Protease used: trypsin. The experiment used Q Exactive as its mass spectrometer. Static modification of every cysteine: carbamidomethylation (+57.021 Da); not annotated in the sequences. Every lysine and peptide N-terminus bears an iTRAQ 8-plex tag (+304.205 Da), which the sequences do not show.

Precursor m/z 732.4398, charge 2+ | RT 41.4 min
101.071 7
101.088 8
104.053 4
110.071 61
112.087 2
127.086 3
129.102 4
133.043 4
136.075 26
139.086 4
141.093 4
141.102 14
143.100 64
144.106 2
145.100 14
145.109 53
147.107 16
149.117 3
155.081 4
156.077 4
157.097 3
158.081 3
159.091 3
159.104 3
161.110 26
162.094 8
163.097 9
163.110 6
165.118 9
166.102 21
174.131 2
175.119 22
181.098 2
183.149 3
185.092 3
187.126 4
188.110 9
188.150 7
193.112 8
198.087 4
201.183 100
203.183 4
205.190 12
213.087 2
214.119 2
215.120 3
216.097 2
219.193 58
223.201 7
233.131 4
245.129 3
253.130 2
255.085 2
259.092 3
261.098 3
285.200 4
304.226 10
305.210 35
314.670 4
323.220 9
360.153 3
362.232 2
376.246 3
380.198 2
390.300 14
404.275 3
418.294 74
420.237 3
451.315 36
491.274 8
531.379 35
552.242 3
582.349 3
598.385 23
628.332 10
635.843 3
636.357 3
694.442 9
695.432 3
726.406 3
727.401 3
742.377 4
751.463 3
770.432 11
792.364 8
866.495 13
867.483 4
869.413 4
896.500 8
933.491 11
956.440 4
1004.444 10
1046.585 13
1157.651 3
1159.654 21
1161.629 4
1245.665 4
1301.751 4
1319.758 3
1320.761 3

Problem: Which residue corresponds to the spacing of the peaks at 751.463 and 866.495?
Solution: The separation is 115.032, consistent with aspartate (D) at residue mass 115.027.

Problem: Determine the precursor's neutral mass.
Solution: 1462.865 Da, calculated as (m/z − 1.00728) × 2.

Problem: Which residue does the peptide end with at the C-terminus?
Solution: It is lysine (K).

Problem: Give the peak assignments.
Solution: 136.075 [Imm-Y]; 305.210 [whole tag]; 390.300 [a1]; 418.294 [b1]; 451.315 [y1]; 531.379 [b2]; 598.385 [y2]; 694.442 [b3]; 751.463 [b4]; 770.432 [y4]; 866.495 [b5]; 933.491 [y5]; 1046.585 [y6]

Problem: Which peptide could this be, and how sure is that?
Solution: ILYGDFK (firm, 98%)

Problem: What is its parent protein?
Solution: Fast skeletal myosin 30C-type S1 (B0FYX8), residues 713 to 719; it is shared, with other genes numbering 1.

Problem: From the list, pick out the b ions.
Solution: b1, b2, b3, b4 and b5.

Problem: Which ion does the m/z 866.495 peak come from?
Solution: m/z 866.495 corresponds to b5, i.e. the first 5 residues (ILYGD), charge 1+.

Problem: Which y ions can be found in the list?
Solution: y1, y2, y4, y5 and y6.